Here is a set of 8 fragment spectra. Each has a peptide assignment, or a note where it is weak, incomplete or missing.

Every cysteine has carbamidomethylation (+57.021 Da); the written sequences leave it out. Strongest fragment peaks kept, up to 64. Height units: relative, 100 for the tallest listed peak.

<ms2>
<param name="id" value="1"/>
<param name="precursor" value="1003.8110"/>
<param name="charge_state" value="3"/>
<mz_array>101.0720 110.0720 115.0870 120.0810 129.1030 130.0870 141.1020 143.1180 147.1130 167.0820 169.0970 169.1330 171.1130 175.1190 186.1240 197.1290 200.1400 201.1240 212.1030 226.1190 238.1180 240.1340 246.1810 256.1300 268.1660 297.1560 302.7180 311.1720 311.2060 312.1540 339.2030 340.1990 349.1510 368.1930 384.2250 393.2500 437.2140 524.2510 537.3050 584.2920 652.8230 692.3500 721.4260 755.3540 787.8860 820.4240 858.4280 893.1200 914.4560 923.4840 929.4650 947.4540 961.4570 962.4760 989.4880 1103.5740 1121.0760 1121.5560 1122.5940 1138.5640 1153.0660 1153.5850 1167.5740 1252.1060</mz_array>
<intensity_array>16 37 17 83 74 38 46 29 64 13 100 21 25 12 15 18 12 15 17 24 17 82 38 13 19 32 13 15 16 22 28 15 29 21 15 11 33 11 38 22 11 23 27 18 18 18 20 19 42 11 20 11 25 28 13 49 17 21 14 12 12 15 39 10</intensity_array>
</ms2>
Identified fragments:
| m/z | ion |
|---|---|
| 147.1130 | y1+ +K |
| 246.1810 | y2+ +V |
| 393.2500 | y3+ +F |
| 197.1290 | y3++ |
| 537.3050 | y5+ +GS |
| 721.4260 | y7+ +AI |
| 923.4840 | y9+ +SD |
| 1167.5740 | y11+ +PM[Oxidation] |
| 584.2920 | y11++ |
| 652.8230 | y12++ +H |
| 961.4570 | y17++ |
| 1153.0660 | y21++ |
| 171.1130 | b2+ +VA |
| 268.1660 | b3+ +P |
| 339.2030 | b4+ +A |
| 129.1030 | y1-H2O+ |
| 130.0870 | y1-NH3+ |
| 1103.5740 | y11-CH4SO+ |
| 929.4650 | y17-CH4SO++ |
| 1121.0760 | y21-CH4SO++ |
| 143.1180 | a2+ |
| 311.2060 | a4+ |
| 238.1180 | internal PSA-H2O |
| 240.1340 | internal APA |
| 256.1300 | internal PSA |
| 297.1560 | internal PAAG |
| 311.1720 | internal APAA |
| 368.1930 | internal PAAGA |
| 384.2250 | internal PSAK |
| 101.0720 | Q immonium |
| 110.0720 | H immonium |
| 120.0810 | F immonium |
Best hit: VAPAAGAS[Phospho]PSAKPQYTQHPM[Oxidation]SDAIGSFVK (0.90)
Source protein: Endoplasmic reticulum protein (NCU06968, Q7SAI1) | Location: 147-175

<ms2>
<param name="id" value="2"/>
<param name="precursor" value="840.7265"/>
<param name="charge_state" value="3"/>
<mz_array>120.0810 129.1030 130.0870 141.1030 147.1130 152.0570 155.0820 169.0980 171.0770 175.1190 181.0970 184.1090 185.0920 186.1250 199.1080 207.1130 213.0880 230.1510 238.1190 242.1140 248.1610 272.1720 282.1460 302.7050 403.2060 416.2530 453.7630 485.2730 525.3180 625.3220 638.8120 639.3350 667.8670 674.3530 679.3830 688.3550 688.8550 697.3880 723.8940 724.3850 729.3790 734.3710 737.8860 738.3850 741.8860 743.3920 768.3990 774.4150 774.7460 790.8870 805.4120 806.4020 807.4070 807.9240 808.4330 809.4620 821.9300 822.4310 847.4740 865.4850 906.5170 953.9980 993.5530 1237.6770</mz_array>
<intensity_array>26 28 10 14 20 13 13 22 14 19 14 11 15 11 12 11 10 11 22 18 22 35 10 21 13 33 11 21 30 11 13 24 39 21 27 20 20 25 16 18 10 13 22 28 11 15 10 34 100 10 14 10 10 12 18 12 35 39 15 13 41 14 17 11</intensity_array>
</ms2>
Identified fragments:
| m/z | ion |
|---|---|
| 175.1190 | y1+ +R |
| 272.1720 | y2+ +P |
| 186.1250 | y3++ +V |
| 525.3180 | y5+ +PG |
| 809.4620 | y8+ +GLN |
| 906.5170 | y9+ +P |
| 453.7630 | y9++ |
| 993.5530 | y10+ +S |
| 1237.6770 | y12+ +PF |
| 667.8670 | y13++ +P |
| 737.8860 | y15-H2O++ |
| 738.3850 | y15-NH3++ |
| 171.0770 | b2-H3PO4+ |
| 242.1140 | b3-H3PO4+ |
| 120.0810 | F immonium |
Best hit: TS[Phospho]AATMSSNPGTPPFSPGLNPGVPR (0.25) / T[Phospho]SAATMSSNPGTPPFSPGLNPGVPR (0.20) / TSAATMSSNPGT[Phospho]PPFSPGLNPGVPR (0.10) / TSAAT[Phospho]MSSNPGTPPFSPGLNPGVPR (0.10) / other (0.35)

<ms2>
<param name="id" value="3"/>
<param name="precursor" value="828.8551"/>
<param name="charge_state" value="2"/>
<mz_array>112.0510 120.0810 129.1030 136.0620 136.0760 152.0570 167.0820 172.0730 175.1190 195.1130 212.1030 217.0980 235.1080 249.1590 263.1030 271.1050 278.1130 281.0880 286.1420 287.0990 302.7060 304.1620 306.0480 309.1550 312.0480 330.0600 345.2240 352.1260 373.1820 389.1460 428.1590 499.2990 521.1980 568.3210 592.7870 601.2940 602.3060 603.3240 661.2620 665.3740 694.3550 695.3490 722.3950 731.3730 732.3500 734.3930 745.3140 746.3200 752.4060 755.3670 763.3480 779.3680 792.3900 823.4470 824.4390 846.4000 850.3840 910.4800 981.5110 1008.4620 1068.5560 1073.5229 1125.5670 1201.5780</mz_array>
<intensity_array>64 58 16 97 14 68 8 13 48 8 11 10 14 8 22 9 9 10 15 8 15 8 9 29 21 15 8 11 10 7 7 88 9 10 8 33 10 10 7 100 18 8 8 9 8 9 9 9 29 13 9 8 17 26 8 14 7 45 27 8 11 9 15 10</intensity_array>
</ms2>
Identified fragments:
| m/z | ion |
|---|---|
| 175.1190 | y1+ +R |
| 345.2240 | y3+ +GI |
| 499.2990 | y5+ +PG |
| 763.3480 | y7+ +PS[Phospho] |
| 850.3840 | y8+ +S |
| 1008.4620 | y10+ +SA |
| 263.1030 | b2+ +FD |
| 568.3210 | y6-H3PO4+ |
| 665.3740 | y7-H3PO4+ |
| 746.3200 | y7-NH3+ |
| 752.4060 | y8-H3PO4+ |
| 823.4470 | y9-H3PO4+ |
| 910.4800 | y10-H3PO4+ |
| 981.5110 | y11-H3PO4+ |
| 1068.5560 | y12-H3PO4+ |
| 1125.5670 | y13-H3PO4+ |
| 235.1080 | a2+ |
| 172.0730 | internal GN |
| 212.1030 | internal PGG |
| 287.0990 | internal DGN |
| 120.0810 | F immonium |
Best hit: FDGNGSASASPS[Phospho]PGGIR (0.99)
Source protein: G/U mismatch-specific DNA glycosylase (NCU02098, Q7SDB2) | Location: 31-47

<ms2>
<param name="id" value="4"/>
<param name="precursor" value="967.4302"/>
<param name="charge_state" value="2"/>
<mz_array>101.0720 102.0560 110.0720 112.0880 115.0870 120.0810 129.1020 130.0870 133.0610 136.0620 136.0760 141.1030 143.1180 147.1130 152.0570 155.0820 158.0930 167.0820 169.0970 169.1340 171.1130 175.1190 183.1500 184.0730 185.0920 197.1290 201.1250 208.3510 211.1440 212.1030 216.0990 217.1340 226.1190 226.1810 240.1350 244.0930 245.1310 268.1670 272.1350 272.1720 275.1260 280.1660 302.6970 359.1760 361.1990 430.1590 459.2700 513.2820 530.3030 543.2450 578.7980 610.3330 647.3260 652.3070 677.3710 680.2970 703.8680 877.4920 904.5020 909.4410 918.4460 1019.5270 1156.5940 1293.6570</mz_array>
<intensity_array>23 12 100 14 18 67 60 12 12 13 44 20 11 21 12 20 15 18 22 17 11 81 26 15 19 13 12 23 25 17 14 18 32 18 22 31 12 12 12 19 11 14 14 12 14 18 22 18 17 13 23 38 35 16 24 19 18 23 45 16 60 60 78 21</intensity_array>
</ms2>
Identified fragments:
| m/z | ion |
|---|---|
| 175.1190 | y1+ +R |
| 459.2700 | y4+ +GIN |
| 530.3030 | y5+ +A |
| 677.3710 | y6+ +F |
| 904.5020 | y8+ +NL |
| 1019.5270 | y9+ +D |
| 1156.5940 | y10+ +H |
| 578.7980 | y10++ |
| 1293.6570 | y11+ +H |
| 647.3260 | y11++ |
| 703.8680 | y12++ +I |
| 158.0930 | y1-NH3+ |
| 272.1350 | y2-NH3+ |
| 513.2820 | y5-NH3+ |
| 430.1590 | b5-H3PO4+ |
| 543.2450 | b6-H3PO4+ |
| 680.2970 | b7-H3PO4+ |
| 918.4460 | p-H3PO4++ |
| 143.1180 | internal GI-CO |
| 171.1130 | internal GI |
| 275.1260 | internal HH |
| 110.0720 | H immonium |
| 112.0880 | R-NH3 immonium |
| 120.0810 | F immonium |
Best hit: TSGS[Phospho]DIHHDNLFAGINR (0.40) / TS[Phospho]GSDIHHDNLFAGINR (0.35) / T[Phospho]SGSDIHHDNLFAGINR (0.20)
Source protein: Uncharacterized protein (NCU09370, V5IQW5) | Location: 63-79

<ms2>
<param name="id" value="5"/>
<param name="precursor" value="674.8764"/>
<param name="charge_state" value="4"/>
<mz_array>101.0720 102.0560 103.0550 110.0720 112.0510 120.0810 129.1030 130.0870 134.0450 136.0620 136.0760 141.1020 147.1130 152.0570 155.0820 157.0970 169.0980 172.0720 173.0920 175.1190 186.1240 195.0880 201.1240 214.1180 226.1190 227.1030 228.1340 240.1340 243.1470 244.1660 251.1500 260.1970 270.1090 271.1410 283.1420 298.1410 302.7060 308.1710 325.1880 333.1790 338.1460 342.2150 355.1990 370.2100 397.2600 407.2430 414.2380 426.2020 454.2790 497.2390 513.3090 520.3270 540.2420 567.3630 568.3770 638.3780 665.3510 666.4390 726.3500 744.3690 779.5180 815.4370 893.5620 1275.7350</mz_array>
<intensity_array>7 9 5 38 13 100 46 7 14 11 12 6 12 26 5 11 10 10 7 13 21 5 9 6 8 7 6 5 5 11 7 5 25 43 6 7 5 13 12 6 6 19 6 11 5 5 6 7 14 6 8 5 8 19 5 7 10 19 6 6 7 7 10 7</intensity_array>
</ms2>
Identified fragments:
| m/z | ion |
|---|---|
| 147.1130 | y1+ +K |
| 260.1970 | y2+ +L |
| 397.2600 | y3+ +H |
| 454.2790 | y4+ +G |
| 567.3630 | y5+ +L |
| 666.4390 | y6+ +V |
| 779.5180 | y7+ +I |
| 893.5620 | y8+ +N |
| 1275.7350 | y12+ |
| 638.3780 | y12++ |
| 157.0970 | b2+ +VG |
| 271.1410 | b3+ +N |
| 370.2100 | b4+ +V |
| 130.0870 | y1-NH3+ |
| 129.1030 | a2+ |
| 243.1470 | a3+ |
| 342.2150 | a4+ |
| 270.1090 | internal PGD |
| 298.1410 | internal PEA |
| 308.1710 | internal LGH |
| 407.2430 | internal VLGH |
| 414.2380 | internal DGKI |
| 426.2020 | internal PEAQ |
| 497.2390 | internal PGDIN |
| 540.2420 | internal PEAQN |
| 101.0720 | Q immonium |
| 102.0560 | E immonium |
| 110.0720 | H immonium |
Best hit: VGNVVDGKIPEAQNPGDINIVLGHLK (0.90)
Source protein: Elongation factor 3 (NCU07922, Q7S9Z6) | Location: 326-351

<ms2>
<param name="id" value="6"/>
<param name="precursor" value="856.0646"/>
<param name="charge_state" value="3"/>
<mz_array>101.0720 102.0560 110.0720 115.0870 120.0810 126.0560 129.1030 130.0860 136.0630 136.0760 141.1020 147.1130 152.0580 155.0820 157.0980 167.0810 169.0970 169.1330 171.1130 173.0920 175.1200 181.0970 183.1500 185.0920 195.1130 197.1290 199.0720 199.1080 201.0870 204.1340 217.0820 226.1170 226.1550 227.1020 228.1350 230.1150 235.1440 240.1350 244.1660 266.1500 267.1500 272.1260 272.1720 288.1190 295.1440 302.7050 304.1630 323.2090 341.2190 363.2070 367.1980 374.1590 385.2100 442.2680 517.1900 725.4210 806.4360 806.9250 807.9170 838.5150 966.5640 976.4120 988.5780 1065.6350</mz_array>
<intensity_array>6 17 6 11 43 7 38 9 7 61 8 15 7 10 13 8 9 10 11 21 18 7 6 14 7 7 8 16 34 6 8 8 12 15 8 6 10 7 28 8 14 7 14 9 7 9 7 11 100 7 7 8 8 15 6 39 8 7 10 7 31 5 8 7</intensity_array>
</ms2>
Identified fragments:
| m/z | ion |
|---|---|
| 147.1130 | y1+ +K |
| 244.1660 | y2+ +P |
| 341.2190 | y3+ +P |
| 171.1130 | y3++ |
| 442.2680 | y4+ +T |
| 725.4210 | y7+ +PSV |
| 966.5640 | y10+ +GAL |
| 1065.6350 | y11+ +V |
| 201.0870 | b2+ +AE |
| 288.1190 | b3+ +S |
| 129.1030 | y1-H2O+ |
| 130.0860 | y1-NH3+ |
| 226.1550 | y2-H2O+ |
| 323.2090 | y3-H2O+ |
| 173.0920 | a2+ |
| 157.0980 | internal VG |
| 167.0810 | internal SP-H2O |
| 181.0970 | internal TP-H2O |
| 185.0920 | internal SP |
| 195.1130 | internal PP |
| 199.0720 | internal ES-H2O |
| 199.1080 | internal TP |
| 217.0820 | internal ES |
| 228.1350 | internal VGA |
| 272.1260 | internal SPS |
| 385.2100 | internal PSVT |
| 102.0560 | E immonium |
| 136.0760 | Y immonium |
Best hit: AESPSDRS[Phospho]PDSEYVGALPSVTPPK (0.45) / AESPS[Phospho]DRSPDSEYVGALPSVTPPK (0.20) / AESPSDRSPDS[Phospho]EYVGALPSVTPPK (0.10) / AES[Phospho]PSDRSPDSEYVGALPSVTPPK (0.10) / other (0.15)
Source protein: Triacylglycerol lipase (NCU02148, Q7SER8) | Location: 576-599

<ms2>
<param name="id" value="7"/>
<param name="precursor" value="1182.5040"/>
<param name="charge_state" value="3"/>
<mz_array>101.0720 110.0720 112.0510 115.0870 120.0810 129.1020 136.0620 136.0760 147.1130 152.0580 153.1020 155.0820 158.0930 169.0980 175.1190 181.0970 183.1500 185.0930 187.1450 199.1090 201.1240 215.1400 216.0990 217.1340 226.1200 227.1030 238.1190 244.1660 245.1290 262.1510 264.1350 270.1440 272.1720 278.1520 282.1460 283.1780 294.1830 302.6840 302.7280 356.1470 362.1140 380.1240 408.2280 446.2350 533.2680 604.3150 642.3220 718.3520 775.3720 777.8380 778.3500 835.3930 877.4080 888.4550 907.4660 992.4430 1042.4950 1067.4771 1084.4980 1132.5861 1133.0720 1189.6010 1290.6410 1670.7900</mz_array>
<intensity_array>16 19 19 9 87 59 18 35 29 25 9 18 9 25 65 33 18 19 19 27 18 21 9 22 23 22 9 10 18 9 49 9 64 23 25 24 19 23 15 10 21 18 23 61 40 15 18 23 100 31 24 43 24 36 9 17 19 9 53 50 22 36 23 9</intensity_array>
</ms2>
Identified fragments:
| m/z | ion |
|---|---|
| 175.1190 | y1+ +R |
| 262.1510 | y2+ +S |
| 446.2350 | y4+ +PS |
| 533.2680 | y5+ +S |
| 604.3150 | y6+ +A |
| 718.3520 | y7+ +N |
| 775.3720 | y8+ +G |
| 888.4550 | y9+ +L |
| 1132.5861 | y11+ +PF |
| 1189.6010 | y12+ +G |
| 1290.6410 | y13+ +T |
| 158.0930 | y1-NH3+ |
| 245.1290 | y2-NH3+ |
| 120.0810 | F immonium |
Best hit: GTDGDDNDS[Phospho]LKDELNNDDLETGPFLGNASPSSR (0.55) / GT[Phospho]DGDDNDSLKDELNNDDLETGPFLGNASPSSR (0.35)
Source protein: Probable dipeptidyl-aminopeptidase B (dapB, Q7SHU8) | Location: 61-93

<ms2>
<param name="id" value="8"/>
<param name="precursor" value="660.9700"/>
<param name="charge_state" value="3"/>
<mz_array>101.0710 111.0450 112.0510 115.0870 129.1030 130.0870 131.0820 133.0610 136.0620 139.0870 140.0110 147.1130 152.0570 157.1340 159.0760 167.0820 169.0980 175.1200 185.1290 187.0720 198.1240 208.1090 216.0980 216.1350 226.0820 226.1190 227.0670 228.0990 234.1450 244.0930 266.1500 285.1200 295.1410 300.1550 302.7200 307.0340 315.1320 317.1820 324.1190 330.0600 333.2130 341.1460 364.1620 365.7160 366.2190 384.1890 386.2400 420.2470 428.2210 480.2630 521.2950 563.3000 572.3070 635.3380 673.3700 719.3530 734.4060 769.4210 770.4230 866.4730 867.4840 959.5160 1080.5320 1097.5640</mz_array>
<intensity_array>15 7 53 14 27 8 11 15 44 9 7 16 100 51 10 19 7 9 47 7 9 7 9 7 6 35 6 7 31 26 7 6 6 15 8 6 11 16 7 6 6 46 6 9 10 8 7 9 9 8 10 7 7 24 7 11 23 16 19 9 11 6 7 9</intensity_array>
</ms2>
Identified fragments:
| m/z | ion |
|---|---|
| 147.1130 | y1+ +K |
| 234.1450 | y2+ +S |
| 333.2130 | y3+ +V |
| 420.2470 | y4+ +S |
| 521.2950 | y5+ +T |
| 635.3380 | y6+ +N |
| 734.4060 | y7+ +V |
| 959.5160 | y9+ +PQ |
| 480.2630 | y9++ |
| 185.1290 | b2+ +LA |
| 300.1550 | b3+ +D |
| 129.1030 | y1-H2O+ |
| 130.0870 | y1-NH3+ |
| 216.1350 | y2-H2O+ |
| 157.1340 | a2+ |
| 315.1320 | internal ADQ |
| 341.1460 | internal DQP |
| 101.0710 | Q immonium |
Best hit: LADQPQDSS[Phospho]PQVNTSVSK (0.70) / LADQPQDS[Phospho]SPQVNTSVSK (0.30)
Source protein: 3-isopropylmalate dehydratase (leu-2, Q7RZ87) | Location: 519-536

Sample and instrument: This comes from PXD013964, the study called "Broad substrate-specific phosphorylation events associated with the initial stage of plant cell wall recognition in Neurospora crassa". The analysed material came from Neurospora crassa. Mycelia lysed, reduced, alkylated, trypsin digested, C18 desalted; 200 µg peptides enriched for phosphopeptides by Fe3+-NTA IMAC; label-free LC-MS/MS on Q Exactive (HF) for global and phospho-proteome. Peptides were produced with trypsin as the protease.